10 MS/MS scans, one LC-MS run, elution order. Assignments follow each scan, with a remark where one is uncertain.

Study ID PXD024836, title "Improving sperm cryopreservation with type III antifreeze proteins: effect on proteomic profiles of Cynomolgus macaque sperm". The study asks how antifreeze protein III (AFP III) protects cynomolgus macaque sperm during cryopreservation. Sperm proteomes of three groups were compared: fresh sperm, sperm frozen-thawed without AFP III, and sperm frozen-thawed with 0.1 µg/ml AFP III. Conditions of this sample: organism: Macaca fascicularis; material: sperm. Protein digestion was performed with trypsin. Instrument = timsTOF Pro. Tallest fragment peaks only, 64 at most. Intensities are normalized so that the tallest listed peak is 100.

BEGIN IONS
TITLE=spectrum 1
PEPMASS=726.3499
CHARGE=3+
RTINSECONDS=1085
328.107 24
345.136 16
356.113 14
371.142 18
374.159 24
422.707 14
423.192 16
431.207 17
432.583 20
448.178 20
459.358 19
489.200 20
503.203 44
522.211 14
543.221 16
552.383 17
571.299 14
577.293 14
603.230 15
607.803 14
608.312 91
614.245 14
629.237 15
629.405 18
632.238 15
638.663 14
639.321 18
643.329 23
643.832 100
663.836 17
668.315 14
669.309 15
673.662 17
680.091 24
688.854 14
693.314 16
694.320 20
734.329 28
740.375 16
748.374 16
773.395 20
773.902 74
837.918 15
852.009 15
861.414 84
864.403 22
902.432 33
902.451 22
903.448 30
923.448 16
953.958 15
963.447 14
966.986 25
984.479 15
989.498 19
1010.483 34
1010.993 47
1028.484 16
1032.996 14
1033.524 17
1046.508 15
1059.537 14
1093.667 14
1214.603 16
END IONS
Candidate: SASQEEFLAPQKPAPQQSPH
How sure: 90%
PTMs: none
Elemental formula: C95H145N27O32
Calculated monoisotopic mass: 2176.0549 Da
Peptide ends: one end was not made by the enzyme
Order not fixed by the main ion series: S1-A2, S3-Q4, F7-L8, P10-Q11, P13-A14, P15-H20
Assignments: 374.159 = b4, 422.707 = y8-NH3^2+, 431.207 = y8^2+, 503.203 = b5, 607.803 = y11^2+, 614.245 = b6-H2O, 632.238 = b6, 643.329 = y12^2+, 673.662 = y18^3+, 693.314 = y6, 773.395 = y14^2+, 837.918 = y15^2+, 861.414 = y8, 902.451 = y16^2+, 953.958 = b18-H2O^2+, 963.447 = b9, 989.498 = y9, 1214.603 = y11

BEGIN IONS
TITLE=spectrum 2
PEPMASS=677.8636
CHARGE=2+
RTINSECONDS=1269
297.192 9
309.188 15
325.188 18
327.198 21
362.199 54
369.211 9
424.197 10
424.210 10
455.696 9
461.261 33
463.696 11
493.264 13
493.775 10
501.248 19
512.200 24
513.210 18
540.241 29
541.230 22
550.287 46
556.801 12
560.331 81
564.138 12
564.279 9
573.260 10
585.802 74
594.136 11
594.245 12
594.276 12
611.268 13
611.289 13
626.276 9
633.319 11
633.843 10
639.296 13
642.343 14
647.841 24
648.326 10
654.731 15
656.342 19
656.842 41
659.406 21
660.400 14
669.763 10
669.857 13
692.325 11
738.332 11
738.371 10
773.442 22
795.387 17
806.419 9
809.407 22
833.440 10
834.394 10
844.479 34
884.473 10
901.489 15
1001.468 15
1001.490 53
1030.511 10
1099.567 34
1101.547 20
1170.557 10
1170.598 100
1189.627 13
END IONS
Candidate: AIADT(-h2o)GANVVVTGGK
How sure: 55%
Also possible: AIAD(-h2o)TGANVVVTGGK [35%]
The fragments leave the site open.
Assignments for the first candidate: 362.199 = y4, 550.287 = y12^2+, 560.331 = y6, 585.802 = y13^2+, 642.343 = y14^2+, 659.406 = y7, 773.442 = y8, 795.387 = b9, 844.479 = y9, 884.473 = y10-NH3, 1099.567 = y12, 1170.598 = y13

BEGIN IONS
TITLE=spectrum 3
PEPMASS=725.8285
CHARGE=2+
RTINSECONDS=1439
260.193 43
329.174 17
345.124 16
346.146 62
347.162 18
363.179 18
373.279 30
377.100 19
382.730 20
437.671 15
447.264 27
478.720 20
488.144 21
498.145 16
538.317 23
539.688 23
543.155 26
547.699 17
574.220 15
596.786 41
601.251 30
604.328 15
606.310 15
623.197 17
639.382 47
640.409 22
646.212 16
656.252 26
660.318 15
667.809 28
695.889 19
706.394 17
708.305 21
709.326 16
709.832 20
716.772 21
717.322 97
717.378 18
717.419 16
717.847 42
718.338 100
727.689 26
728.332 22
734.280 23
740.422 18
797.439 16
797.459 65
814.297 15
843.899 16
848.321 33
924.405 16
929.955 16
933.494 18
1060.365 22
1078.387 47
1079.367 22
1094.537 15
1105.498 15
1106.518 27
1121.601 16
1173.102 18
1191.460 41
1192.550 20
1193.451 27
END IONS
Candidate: no peptide assigned

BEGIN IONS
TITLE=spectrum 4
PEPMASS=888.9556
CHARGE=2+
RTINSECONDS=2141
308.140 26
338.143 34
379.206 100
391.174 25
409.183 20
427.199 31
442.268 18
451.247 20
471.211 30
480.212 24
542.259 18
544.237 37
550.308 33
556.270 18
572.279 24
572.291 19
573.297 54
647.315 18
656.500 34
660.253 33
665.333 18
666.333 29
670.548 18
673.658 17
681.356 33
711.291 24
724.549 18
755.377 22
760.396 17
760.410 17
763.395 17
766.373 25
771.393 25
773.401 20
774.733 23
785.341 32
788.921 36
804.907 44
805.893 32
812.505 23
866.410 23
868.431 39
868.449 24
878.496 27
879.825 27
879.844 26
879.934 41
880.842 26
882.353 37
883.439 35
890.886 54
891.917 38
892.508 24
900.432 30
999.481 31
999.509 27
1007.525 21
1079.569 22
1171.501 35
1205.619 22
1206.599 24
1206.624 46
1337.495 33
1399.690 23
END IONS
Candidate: AVAHAQSLVEAQPNVDK
How sure: 70%
Assignments: 379.206 = b4, 647.315 = b7-H2O, 665.333 = b7, 760.410 = b8-H2O, 771.393 = y7, 900.432 = y8, 999.509 = y9, 1205.619 = b12, 1399.690 = b14-NH3

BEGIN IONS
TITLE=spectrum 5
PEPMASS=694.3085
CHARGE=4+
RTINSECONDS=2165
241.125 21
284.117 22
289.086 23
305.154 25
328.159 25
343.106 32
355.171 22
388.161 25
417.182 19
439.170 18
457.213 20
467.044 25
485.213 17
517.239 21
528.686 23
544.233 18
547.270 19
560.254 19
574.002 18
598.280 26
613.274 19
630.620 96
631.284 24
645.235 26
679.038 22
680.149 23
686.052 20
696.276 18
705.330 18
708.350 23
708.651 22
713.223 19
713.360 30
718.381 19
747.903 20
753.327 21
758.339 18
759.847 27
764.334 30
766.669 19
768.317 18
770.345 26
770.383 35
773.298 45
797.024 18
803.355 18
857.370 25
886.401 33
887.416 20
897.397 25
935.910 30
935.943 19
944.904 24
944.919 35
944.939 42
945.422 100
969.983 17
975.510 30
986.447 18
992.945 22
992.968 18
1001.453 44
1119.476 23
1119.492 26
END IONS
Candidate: AS(-h2o)GMGVC(cam)QLPGESHYVSFDGSNHSIR
How sure: 30%
Assignments: 305.154 = y5-NH3^2+, 388.161 = internal VC(cam)Q, 485.213 = b6, 560.254 = y10^2+, 645.235 = b7, 713.360 = y6, 759.847 = y13^2+, 770.383 = y7, 773.298 = b8, 797.024 = y21^3+, 803.355 = y14^2+, 886.401 = b9, 935.910 = y17-H2O^2+, 944.939 = y17^2+, 945.422 = b18^2+, 992.968 = y18-NH3^2+, 1001.453 = y18^2+, 1119.492 = y10

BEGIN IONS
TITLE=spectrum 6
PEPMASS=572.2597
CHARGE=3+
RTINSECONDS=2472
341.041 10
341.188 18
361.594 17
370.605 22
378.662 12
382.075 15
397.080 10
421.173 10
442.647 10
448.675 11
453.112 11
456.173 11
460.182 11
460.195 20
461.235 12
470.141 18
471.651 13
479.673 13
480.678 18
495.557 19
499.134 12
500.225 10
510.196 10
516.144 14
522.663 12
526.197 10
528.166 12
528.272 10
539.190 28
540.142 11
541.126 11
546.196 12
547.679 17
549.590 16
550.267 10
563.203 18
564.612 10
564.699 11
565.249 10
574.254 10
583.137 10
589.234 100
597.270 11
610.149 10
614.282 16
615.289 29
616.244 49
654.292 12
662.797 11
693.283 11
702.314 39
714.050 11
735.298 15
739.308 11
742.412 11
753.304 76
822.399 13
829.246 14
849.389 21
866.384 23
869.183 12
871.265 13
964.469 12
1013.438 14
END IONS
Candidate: QMFAE(-h2o)LFLHC(cam)DHGK
How sure: 35%
Assignments: 341.188 = y3, 460.195 = b4-H2O, 470.141 = internal C(cam)DHG, 550.267 = b9^2+, 589.234 = b5, 616.244 = y5, 702.314 = b6, 735.298 = y6-H2O, 753.304 = y6, 849.389 = b7, 866.384 = y7, 1013.438 = y8

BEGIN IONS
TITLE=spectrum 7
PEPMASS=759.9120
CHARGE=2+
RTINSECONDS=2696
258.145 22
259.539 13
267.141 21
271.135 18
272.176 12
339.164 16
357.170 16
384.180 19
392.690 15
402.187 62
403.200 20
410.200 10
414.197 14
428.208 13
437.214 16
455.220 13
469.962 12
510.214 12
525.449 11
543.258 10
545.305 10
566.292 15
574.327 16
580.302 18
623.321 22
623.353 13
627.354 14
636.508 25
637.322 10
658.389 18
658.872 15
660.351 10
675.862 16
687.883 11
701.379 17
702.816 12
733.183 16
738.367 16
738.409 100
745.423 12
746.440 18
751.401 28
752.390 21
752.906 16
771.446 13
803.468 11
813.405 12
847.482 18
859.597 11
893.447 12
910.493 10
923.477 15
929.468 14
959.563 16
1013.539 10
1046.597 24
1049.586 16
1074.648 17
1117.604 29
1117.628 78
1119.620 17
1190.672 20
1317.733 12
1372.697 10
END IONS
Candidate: TTAGAASLTK(carb)WIQK
How sure: 65%
Assignments: 258.145 = y2-NH3, 455.220 = b6-H2O, 566.292 = b11^2+, 574.327 = y4, 623.353 = y11^2+, 658.872 = y12^2+, 745.423 = y5, 751.401 = p-NH3^2+, 959.563 = y7, 1046.597 = y8, 1117.628 = y9, 1372.697 = b13

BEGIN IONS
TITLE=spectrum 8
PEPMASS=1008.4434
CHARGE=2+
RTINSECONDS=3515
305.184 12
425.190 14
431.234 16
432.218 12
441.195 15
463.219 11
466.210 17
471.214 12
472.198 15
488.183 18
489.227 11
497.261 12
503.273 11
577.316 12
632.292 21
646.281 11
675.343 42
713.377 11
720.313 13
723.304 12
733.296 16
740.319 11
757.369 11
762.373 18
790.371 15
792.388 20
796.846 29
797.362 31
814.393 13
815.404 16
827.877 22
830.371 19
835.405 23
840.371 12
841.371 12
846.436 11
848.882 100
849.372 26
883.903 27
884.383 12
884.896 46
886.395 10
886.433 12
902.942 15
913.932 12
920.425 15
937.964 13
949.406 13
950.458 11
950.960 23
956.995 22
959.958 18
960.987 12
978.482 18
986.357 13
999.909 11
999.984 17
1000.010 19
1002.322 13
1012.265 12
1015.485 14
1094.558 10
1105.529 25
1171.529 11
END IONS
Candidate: TFAPNTSLNS(ph)LDPIC(cam)SAK
How sure: 50%
Also possible: TFAPNTS(ph)LNSLDPIC(cam)SAK [30%]
The fragments leave the site open.
Assignments for the first candidate: 305.184 = y3, 632.292 = b6, 675.343 = y6, 790.371 = y7, 814.393 = b8-H2O, 815.404 = b8-NH3, 835.405 = y16-H3PO4^2+, 840.371 = y15-NH3^2+, 848.882 = y15^2+, 884.383 = y16^2+, 886.433 = y8-NH3, 949.406 = y17-NH3^2+, 1015.485 = b10-H3PO4

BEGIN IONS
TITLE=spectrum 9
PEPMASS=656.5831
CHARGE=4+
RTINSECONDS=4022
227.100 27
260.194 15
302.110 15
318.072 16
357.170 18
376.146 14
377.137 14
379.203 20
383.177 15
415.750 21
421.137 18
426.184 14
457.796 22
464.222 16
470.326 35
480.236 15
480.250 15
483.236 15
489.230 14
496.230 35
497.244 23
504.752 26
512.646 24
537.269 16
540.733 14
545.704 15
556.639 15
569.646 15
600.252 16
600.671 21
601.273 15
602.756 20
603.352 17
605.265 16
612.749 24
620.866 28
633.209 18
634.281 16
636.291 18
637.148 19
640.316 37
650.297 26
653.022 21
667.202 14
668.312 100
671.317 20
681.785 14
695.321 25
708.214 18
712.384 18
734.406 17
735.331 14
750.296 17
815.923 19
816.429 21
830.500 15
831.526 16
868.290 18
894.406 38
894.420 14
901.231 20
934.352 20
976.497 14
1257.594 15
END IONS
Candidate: TLHQGMPEVYN(deam)FDFITMKPILK
How sure: 80%
Also possible: TLHQGMPEVYNFDFITMKPILK selected as M+1 [5%]
The 1 Da shift has two readings: isotope or deamidation.
Assignments for the first candidate: 260.194 = y2, 379.203 = internal LHQ, 415.750 = y7^2+, 470.326 = y4, 480.250 = b4, 489.230 = internal PEVY, 497.244 = b9^2+, 537.269 = b5, 603.352 = y10^2+, 636.291 = b11^2+, 640.316 = a6, 650.297 = b6-H2O, 668.312 = b6, 734.406 = y12^2+, 815.923 = y13^2+, 816.429 = y13^2+ iso1, 830.500 = y7, 894.420 = b8

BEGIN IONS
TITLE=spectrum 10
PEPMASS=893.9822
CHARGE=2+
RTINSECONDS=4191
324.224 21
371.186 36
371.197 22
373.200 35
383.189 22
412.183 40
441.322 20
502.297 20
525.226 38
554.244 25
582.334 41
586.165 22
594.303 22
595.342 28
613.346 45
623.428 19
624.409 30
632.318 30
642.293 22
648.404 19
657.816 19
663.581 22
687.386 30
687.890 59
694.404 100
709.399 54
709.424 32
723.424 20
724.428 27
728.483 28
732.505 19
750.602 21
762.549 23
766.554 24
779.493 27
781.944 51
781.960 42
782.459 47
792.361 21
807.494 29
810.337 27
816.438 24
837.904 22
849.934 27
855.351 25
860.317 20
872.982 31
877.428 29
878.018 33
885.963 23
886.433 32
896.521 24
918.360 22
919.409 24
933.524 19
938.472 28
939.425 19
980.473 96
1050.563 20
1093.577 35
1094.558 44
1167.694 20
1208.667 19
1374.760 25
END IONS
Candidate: VGVDPLIIPTDYWKK(carb)
How sure: 15%
Also possible: VGVDPLIIPTDYWK(carb)K [15%]
The fragments leave the site open.
Assignments for the first candidate: 371.197 = b4, 694.404 = b7, 807.494 = b8, 980.473 = y7, 1093.577 = y8